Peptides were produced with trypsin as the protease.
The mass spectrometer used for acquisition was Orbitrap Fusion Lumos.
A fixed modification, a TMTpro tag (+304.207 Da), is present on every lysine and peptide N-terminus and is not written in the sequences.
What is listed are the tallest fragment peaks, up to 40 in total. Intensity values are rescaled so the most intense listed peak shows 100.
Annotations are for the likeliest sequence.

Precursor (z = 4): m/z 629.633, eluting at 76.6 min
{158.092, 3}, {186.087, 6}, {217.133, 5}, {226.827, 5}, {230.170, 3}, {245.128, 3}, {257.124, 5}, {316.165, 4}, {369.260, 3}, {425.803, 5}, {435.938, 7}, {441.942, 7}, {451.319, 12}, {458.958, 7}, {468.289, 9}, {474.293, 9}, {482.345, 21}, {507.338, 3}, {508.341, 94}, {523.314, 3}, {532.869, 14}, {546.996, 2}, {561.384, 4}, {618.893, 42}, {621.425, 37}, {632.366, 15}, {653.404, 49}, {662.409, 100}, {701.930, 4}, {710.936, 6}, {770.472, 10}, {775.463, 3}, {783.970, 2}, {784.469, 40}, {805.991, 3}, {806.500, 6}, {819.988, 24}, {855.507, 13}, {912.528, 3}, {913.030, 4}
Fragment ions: 451.319 y1 +K, 508.341 y2 +G, 621.425 y3 +L, 806.500 y5 +NA, 369.260 b1²⁺ +K, 425.803 b2²⁺ +L, 482.345 b3²⁺ +L, 532.869 b4²⁺ +T, 561.384 b5²⁺ +G, 618.893 b6²⁺ +D, 662.409 b7²⁺ +S, 710.936 b8²⁺ +P, 784.469 b9²⁺ +F, 819.988 b10²⁺ +A, 855.507 b11²⁺ +A, 912.528 b12²⁺ +N, 653.404 b7-H2O²⁺, 701.930 b8-H2O²⁺, 775.463 b9-H2O²⁺, 158.092 internal AN-CO, 186.087 internal AN, 217.133 internal PF-CO, 245.128 internal PF, 257.124 internal AAN, 316.165 internal PFA, 913.030 b12²⁺ M+1
Candidates:
1. KLLTGDSPFAANALGK (0.99)
Theoretical neutral mass: 2514.4991 Da | Intensity explained: 86% | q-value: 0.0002 | Measured neutral mass: 2514.503 Da | Residues whose order the peaks leave open: none